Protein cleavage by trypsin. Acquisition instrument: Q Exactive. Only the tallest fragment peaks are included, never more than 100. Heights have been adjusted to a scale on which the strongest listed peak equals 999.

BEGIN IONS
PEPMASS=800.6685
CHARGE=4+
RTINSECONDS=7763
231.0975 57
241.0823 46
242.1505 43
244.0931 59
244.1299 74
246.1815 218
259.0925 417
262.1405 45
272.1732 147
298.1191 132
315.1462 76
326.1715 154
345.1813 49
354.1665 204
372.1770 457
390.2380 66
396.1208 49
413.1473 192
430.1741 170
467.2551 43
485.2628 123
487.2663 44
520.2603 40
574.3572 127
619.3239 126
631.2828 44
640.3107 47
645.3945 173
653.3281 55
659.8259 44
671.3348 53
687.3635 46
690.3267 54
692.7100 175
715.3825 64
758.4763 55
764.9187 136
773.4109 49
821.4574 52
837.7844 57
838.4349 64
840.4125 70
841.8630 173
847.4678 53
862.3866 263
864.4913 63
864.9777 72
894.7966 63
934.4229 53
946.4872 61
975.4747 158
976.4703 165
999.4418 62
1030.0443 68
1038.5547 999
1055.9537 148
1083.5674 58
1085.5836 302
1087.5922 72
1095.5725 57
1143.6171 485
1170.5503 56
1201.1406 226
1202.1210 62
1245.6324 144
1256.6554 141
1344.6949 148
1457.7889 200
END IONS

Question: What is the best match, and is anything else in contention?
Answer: EELIWQDPIPAVDHVLVDEQDIAALKDK (99%)

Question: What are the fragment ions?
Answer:
262.1405 y2
390.2380 y3
574.3572 y5
645.3945 y6
758.4763 y7
1245.6324 y11
1344.6949 y12
1457.7889 y13
847.4678 y15++
1038.5547 y19++
692.7100 y19+++
1143.6171 y21++
1201.1406 y22++
259.0925 b2
372.1770 b3
485.2628 b4
671.3348 b5
244.1299 y2-H2O
1030.0443 y19-NH3++
1256.6554 y23-NH3++
241.0823 b2-H2O
354.1665 b3-H2O
467.2551 b4-H2O
653.3281 b5-H2O
231.0975 a2
244.0931 int. QD
315.1462 int. WQ
326.1715 int. DPI
430.1741 int. WQD
619.3239 int. PAVDHV